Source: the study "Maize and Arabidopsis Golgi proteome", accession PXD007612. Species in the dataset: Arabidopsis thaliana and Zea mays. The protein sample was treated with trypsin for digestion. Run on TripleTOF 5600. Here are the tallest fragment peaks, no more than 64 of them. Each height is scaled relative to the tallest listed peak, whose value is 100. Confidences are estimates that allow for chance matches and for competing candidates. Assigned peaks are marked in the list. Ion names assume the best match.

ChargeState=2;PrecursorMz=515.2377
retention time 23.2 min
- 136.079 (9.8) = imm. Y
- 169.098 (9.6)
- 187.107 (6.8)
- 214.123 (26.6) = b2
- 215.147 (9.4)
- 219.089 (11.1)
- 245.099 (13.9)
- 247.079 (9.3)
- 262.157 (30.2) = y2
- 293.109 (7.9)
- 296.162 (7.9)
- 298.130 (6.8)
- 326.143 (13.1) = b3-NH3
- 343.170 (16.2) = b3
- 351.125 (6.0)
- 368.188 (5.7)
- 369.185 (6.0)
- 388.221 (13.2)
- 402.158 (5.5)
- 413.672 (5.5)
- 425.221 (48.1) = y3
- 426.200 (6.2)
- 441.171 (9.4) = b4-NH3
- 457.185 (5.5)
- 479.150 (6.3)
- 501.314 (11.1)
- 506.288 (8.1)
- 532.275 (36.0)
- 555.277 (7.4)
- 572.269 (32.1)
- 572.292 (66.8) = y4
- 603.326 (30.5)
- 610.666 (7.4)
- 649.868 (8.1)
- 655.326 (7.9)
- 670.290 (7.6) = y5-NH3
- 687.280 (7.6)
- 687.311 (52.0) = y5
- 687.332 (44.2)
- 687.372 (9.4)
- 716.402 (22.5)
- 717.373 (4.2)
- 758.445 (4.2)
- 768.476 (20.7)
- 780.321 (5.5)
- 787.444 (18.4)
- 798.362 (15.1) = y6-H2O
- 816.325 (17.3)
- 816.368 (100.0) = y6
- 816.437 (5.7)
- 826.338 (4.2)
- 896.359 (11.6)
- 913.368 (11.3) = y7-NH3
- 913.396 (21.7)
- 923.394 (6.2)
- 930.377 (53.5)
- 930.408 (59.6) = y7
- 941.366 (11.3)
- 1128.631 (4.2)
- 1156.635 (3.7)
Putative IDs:
1) VNEDFYSR, confident, 99%
PTMs: none | Chemical formula: C45H64N12O16 | Monoisotopic mass: 1028.4563 Da | Precursor mass error: +4.4 ppm | Explained intensity: 45% | Bond coverage: 6 of 7 | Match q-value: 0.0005